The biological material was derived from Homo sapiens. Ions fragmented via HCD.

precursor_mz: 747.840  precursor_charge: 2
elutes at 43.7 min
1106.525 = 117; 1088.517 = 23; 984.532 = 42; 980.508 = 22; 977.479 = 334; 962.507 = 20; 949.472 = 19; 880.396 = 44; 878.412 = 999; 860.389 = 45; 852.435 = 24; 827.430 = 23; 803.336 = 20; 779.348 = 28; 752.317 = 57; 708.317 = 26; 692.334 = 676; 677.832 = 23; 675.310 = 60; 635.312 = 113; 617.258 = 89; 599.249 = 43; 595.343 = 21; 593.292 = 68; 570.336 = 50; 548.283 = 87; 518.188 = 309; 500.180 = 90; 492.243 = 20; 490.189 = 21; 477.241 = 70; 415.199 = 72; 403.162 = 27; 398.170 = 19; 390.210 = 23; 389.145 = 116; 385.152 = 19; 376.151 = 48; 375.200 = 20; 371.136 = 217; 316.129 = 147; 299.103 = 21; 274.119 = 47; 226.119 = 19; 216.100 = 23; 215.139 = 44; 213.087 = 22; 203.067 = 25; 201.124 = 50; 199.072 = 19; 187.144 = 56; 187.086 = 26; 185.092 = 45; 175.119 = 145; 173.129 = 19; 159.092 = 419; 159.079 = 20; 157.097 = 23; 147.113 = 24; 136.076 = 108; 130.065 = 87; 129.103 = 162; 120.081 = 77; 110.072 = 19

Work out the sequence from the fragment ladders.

Neutral precursor mass: 1493.665 Da, from m/z 747.840 at charge 2+.

y-ion ladder, read starting at the C-terminus, from H2O plus a proton (19.018):
y1 175.119: +156.101 = R
y3 390.210: +215.091 = possibly N + T, or Q + S
y4 477.241: +87.031 = S
y5 548.283: +71.042 = A
y6 635.312: +87.029 = S
y7 692.334: +57.022 = G
y8 878.412: +186.078 = W
y9 977.479: +99.067 = V
y10 1106.525: +129.046 = E
Between the last y ion and the whole peptide (MH+): 388.15 = an unresolved gap

Beginning at a proton (1.007), read the b ions from the N-terminus:
b2 203.067: +202.060 = possibly A + M, or D + S
b3 389.145: +186.078 = W
b4 518.188: +129.043 = E
b5 617.258: +99.070 = V
b6 803.336: +186.078 = W

From these steps alone: {202.060}WEVWGSAS{215.091}R.

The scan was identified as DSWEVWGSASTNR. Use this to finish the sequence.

202.060: DS, 202.059 by calculation
215.091: TN, 215.091 by calculation
Whole peptide: calculated 1493.654 Da, measured 1493.665.

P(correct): 99%
Ions assigned:
159.092	imm W
175.119	y1
203.067	b2
216.100	internal-TN
274.119	internal-SW
316.129	internal-WE
371.136	b3-H2O
385.152	internal-SWE-H2O
389.145	b3
390.210	y3
403.162	internal-SWE
415.199	internal-WEV
477.241	y4
500.180	b4-H2O
518.188	b4
548.283	y5
599.249	b5-H2O
617.258	b5
635.312	y6
675.310	y7-NH3
692.334	y7
803.336	b6
878.412	y8
977.479	y9
1088.517	y10-H2O
1106.525	y10